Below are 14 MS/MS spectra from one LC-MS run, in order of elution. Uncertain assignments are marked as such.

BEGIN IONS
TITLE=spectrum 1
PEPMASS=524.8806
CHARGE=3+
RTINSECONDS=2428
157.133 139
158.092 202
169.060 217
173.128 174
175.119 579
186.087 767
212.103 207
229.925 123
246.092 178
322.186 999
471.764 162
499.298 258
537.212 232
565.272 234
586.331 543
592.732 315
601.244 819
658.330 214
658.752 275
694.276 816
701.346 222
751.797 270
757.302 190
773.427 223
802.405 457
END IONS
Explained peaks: 175.119 is y1, 322.186 is y2, 565.272 is y4, 537.212 is y9++, 601.244 is y10++, 658.752 is y11++, 694.276 is y12++, 186.087 is b2, 592.732 is y10-NH3++, 169.060 is b2-NH3, 158.092 is a2
Possible peptides:
1. ANADQGEGDQNEFR + a sodium ion in place of a proton (+21.982 Da) (site open) - 0.90
Precursor neutral mass: 1571.620 Da

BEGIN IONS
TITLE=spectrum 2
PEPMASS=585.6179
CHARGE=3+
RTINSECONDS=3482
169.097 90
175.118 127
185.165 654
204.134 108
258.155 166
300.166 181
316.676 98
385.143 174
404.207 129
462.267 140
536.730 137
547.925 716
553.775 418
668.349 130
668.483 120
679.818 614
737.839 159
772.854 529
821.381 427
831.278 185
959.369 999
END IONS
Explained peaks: 175.118 is y1, 462.267 is y4, 300.166 is y5++, 679.818 is y13++, 772.854 is y15++, 821.381 is y16++, 547.925 is y16+++, 668.349 is y6-H2O
Possible peptides:
1. LPADGNPAPDVSHSTVR with a sodium ion in place of a proton (+21.982 Da) (unlocalised) - 0.40
Precursor neutral mass: 1753.832 Da

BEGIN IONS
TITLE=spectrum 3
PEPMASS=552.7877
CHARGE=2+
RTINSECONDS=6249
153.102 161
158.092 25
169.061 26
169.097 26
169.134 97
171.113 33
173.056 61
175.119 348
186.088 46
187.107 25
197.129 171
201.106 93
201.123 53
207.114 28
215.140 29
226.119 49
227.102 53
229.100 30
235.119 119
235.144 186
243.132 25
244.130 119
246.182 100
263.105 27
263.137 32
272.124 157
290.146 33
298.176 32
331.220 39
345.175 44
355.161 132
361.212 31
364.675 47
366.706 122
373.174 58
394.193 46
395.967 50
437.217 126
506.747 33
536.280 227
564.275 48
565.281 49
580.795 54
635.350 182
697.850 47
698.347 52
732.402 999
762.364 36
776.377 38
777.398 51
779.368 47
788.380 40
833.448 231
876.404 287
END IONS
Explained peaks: 175.119 is y1, 290.146 is y2, 437.217 is y3, 536.280 is y4, 635.350 is y5, 732.402 is y6, 366.706 is y6++, 833.448 is y7, 173.056 is b2, 272.124 is b3, 373.174 is b4, 158.092 is y1-NH3, 355.161 is b4-H2O, 244.130 is a3, 345.175 is a4, 169.134 is int PV-CO, 197.129 is int PV, 201.123 is int VT, 263.105 is int FD, 298.176 is int VTP
Possible peptides:
1. N[Deamidated]GVTPVVFDR - 0.98
Mods: deamidation on N1
Precursor neutral mass: 1103.561 Da

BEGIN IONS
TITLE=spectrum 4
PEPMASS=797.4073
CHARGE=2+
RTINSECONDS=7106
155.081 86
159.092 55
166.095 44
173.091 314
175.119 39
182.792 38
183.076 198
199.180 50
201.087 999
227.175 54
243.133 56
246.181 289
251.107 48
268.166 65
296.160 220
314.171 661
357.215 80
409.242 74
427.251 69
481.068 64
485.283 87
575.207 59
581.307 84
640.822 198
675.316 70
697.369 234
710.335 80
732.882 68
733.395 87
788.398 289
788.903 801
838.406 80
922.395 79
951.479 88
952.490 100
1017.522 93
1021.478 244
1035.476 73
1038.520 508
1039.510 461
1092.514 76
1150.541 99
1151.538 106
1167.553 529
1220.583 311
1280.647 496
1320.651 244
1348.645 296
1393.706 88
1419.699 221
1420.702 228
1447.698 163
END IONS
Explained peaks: 246.181 is y2, 710.335 is y6, 838.406 is y7, 951.479 is y8, 1038.520 is y9, 1167.553 is y10, 1280.647 is y11, 640.822 is y11++, 1393.706 is y12, 697.369 is y12++, 732.882 is y13++, 201.087 is b2, 314.171 is b3, 427.251 is b4, 1092.514 is b10, 1220.583 is b11, 1348.645 is b12, 1447.698 is b13, 357.215 is y3-NH3, 1021.478 is y9-NH3, 1150.541 is y10-NH3, 183.076 is b2-H2O, 296.160 is b3-H2O, 409.242 is b4-H2O, 173.091 is a2, 1419.699 is a13, 788.398 is parent-H2O++, 788.903 is parent-NH3++, 199.180 is int LL-CO, 227.175 is int LL, 243.133 is int LE, 952.490 is y8 13C, 1151.538 is y10-NH3 13C, 1420.702 is a13 13C
Possible peptides:
1. EALLESLQEGQQVK + a sodium ion in place of a proton (+21.982 Da) (site open) - 0.90
Precursor neutral mass: 1592.800 Da

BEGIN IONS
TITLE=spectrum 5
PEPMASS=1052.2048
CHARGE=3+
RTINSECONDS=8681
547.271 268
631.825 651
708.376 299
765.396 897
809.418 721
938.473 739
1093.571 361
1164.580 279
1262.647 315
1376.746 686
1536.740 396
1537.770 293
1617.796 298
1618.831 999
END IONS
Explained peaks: 708.376 is y6, 765.396 is y7, 1093.571 is y10, 809.418 is b8, 938.473 is b9, 1262.647 is b13, 631.825 is b13++
Possible peptides:
1. DGARPLAQEPGAVLC[Carbamidomethyl]PADGAISQLGPIEHGR at M+2 - 0.60
Precursor neutral mass: 3153.593 Da (M+2 peak)

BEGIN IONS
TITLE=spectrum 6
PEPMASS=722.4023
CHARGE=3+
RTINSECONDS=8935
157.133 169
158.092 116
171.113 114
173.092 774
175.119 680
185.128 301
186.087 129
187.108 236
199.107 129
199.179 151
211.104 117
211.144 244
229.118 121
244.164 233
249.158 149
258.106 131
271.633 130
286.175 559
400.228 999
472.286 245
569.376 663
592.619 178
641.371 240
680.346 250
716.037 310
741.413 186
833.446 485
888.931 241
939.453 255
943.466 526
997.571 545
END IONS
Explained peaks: 175.119 is y1, 569.376 is y5, 997.571 is y10, 173.092 is b2, 286.175 is b3, 158.092 is y1-NH3
Possible peptides:
1. TALLTPEEAAAVAGKGDPALLR at M+1 - 0.90
Mods: none
Precursor neutral mass: 2164.185 Da (M+1 peak)

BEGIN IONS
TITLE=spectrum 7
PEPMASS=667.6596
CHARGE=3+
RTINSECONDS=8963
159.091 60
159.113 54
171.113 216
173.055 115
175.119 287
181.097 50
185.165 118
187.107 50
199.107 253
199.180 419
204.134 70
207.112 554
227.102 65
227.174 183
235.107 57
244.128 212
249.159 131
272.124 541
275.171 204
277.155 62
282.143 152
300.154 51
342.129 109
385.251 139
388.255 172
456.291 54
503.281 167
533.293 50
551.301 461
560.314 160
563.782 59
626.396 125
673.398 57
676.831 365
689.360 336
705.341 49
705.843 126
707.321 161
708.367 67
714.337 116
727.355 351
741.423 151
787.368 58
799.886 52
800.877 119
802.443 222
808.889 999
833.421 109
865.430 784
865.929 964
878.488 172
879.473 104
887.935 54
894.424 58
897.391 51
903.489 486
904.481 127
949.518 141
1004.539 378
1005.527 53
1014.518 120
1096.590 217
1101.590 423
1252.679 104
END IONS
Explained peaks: 175.119 is y1, 560.314 is y5, 673.398 is y6, 833.421 is y7, 676.831 is y12++, 727.355 is y13++, 808.889 is y14++, 865.430 is y15++, 173.055 is b2, 272.124 is b3, 897.391 is b8, 799.886 is y14-H2O++, 244.128 is a3, 865.929 is y15++ 13C
Possible peptides:
1. DGVIYTPEVTAC[Carbamidomethyl]LNGITR and a sodium ion in place of a proton (+21.982 Da), position not fixed by the fragments - 0.90
Precursor neutral mass: 1999.957 Da

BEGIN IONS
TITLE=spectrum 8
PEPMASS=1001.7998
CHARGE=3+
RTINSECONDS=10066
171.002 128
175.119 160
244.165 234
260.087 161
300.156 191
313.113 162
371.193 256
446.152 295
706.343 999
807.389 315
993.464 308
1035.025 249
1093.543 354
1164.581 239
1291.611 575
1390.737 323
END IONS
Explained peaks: 706.343 is y6, 807.389 is y7, 993.464 is y8, 260.087 is b3, 446.152 is b5, 313.113 is b4-H2O
Possible peptides:
1. DGSADPSSTTATGVSTYLGAAVWTPDSPYK at M+1 - 0.60
Precursor neutral mass: 3002.378 Da (M+1 peak)

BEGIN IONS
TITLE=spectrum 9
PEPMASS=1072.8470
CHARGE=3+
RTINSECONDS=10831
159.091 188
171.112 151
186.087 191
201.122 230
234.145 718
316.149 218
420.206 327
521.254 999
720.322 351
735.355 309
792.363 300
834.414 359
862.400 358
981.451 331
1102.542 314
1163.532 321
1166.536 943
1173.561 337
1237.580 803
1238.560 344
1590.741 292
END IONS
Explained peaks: 234.145 is y2, 420.206 is y4, 521.254 is y5, 735.355 is y7, 834.414 is y8, 981.451 is y9, 1166.536 is y11, 1237.580 is y12, 171.112 is b2, 720.322 is b6, 862.400 is b8, 1590.741 is b15, 1102.542 is y11-CH4SO, 186.087 is int GQ, 201.122 is int TV, 316.149 is int TVD
Possible peptides:
1. LGEEQYAAGDQITVDLFQAGQM[Oxidation]VDVTGESK at M+1 - 0.90
Mods: oxidation on M22
Precursor neutral mass: 3215.519 Da (M+1 peak)

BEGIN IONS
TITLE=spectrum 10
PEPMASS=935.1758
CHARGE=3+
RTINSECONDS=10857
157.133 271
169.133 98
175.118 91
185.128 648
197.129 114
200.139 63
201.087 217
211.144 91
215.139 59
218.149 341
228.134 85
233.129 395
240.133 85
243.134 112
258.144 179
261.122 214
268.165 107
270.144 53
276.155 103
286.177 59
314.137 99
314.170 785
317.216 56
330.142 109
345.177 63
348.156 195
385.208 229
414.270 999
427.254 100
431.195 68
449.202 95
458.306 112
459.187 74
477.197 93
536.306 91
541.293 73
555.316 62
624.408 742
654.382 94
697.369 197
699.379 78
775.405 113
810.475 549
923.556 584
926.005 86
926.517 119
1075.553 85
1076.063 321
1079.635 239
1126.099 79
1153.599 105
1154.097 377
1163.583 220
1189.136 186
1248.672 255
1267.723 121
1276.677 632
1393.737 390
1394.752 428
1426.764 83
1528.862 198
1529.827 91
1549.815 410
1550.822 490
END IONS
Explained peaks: 218.149 is y2, 317.216 is y3, 414.270 is y4, 624.408 is y6, 810.475 is y8, 923.556 is y9, 1079.635 is y11, 1267.723 is y13, 1075.553 is y21++, 1153.599 is y23++, 1189.136 is y24++, 185.128 is b2, 314.170 is b3, 427.254 is b4, 555.316 is b6, 654.382 is b7, 1163.583 is b12, 1276.677 is b13, 200.139 is y2-H2O, 157.133 is a2, 286.177 is a3, 1248.672 is a13, 169.133 is int PV-CO, 197.129 is int PV, 201.087 is int AE, 211.144 is int LP, 215.139 is int EL-CO, 228.134 is int AGV, 233.129 is int PY-CO, 240.133 is int TGV-H2O, 243.134 is int EL, 258.144 is int TGV, 261.122 is int PY, 268.165 is int PVA, 330.142 is int PYS-H2O, 345.177 is int STGV, 348.156 is int PYS, 385.208 is int AELA, 449.202 is int PYST
Possible peptides:
1. LAELAGVAETSVLPYSTGVIGEPLPVAK, carrying a sodium ion in place of a proton (+21.982 Da) at an undetermined site - 0.90
Precursor neutral mass: 2802.506 Da

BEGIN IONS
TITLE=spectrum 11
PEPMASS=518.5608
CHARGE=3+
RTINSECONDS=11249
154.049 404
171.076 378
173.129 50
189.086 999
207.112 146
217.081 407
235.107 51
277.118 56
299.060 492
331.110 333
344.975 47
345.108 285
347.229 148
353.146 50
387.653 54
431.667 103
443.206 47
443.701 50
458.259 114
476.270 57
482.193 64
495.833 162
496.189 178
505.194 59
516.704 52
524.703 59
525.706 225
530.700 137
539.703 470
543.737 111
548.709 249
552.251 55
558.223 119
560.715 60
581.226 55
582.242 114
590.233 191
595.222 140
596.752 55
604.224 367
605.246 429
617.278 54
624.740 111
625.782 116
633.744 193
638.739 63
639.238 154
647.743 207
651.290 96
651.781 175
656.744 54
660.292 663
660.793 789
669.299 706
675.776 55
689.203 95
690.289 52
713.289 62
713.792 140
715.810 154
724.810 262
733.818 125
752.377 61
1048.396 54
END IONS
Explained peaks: 347.229 is y3, 476.270 is y4, 752.377 is y6, 552.251 is y9++, 625.782 is y10++, 669.299 is y11++, 733.818 is y12++, 217.081 is b2, 689.203 is b6, 458.259 is y4-H2O, 543.737 is y9-NH3++, 660.292 is y11-H2O++, 724.810 is y12-H2O++, 189.086 is a2, 660.793 is y11-H2O++ 13C
Possible peptides:
1. SESFAELFEESLK with a calcium ion in place of two protons (+37.947 Da); the site is not settled - 0.90
Precursor neutral mass: 1552.661 Da

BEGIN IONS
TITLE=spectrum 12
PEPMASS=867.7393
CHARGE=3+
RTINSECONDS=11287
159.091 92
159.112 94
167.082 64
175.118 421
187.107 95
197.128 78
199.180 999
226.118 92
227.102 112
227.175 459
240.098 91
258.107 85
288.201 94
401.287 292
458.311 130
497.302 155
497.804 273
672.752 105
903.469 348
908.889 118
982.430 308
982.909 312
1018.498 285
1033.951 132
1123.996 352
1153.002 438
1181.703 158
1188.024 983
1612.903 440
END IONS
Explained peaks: 175.118 is y1, 288.201 is y2, 401.287 is y3, 903.469 is y7, 1018.498 is y8, 908.889 is y14++, 1123.996 is y18++, 1188.024 is y20++, 227.175 is b2, 199.180 is a2, 159.112 is int SV-CO, 187.107 is int SV, 226.118 is int AGP
Possible peptides:
1. LIAGPSVFIC[Carbamidomethyl]DEC[Carbamidomethyl]VDLC[Carbamidomethyl]NDIIR + a sodium ion in place of a proton (+21.982 Da) (site open) - 0.40
Precursor neutral mass: 2600.196 Da

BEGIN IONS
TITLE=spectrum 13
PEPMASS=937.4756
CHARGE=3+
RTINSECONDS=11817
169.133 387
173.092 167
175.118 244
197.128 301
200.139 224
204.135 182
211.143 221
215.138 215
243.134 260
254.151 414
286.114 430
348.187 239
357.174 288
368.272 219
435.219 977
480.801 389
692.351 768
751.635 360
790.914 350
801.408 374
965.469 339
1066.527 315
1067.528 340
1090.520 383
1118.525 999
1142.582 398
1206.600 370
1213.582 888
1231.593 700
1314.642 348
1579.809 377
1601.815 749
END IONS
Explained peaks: 204.135 is y2, 348.187 is y4, 435.219 is y5, 692.351 is y8, 965.469 is y10, 1066.527 is y11, 1213.582 is y12, 1579.809 is y16, 1142.582 is y22++, 1206.600 is y23++, 286.114 is b3, 1118.525 is b10, 1231.593 is b11, 1090.520 is a10, 169.133 is int PV-CO, 197.128 is int PV, 211.143 is int IP, 215.138 is int IT, 254.151 is int PVG, 1067.528 is y11 13C
Possible peptides:
1. GNNLQNVNLEIPVGLFTC[Carbamidomethyl]ITGVSGSGK, carrying a sodium ion in place of a proton (+21.982 Da) at an undetermined site - 0.40
Precursor neutral mass: 2809.405 Da

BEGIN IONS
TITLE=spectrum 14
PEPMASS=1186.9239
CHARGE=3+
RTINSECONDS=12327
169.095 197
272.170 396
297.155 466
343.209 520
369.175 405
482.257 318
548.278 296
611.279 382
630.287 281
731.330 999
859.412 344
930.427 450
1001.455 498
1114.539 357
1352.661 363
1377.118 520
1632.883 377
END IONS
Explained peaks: 272.170 is y2, 343.209 is y3, 731.330 is y7, 930.427 is y9, 1001.455 is y10, 1114.539 is y11, 1352.661 is y25++, 611.279 is b6-H2O, 169.095 is int AP, 297.155 is int APQ, 369.175 is int PAAE, 482.257 is int PAAEL
Possible peptides:
1. EEIDAAPQQQELPVPAAELLDWLAAQGSEDAPR at M+1 - 0.55
Precursor neutral mass: 3557.750 Da (M+1 peak)

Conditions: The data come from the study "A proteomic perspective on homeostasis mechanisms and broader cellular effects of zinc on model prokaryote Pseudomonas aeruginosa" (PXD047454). The sample originates from Pseudomonas aeruginosa PAO1. Digest: trypsin. Acquisition instrument: Q Exactive.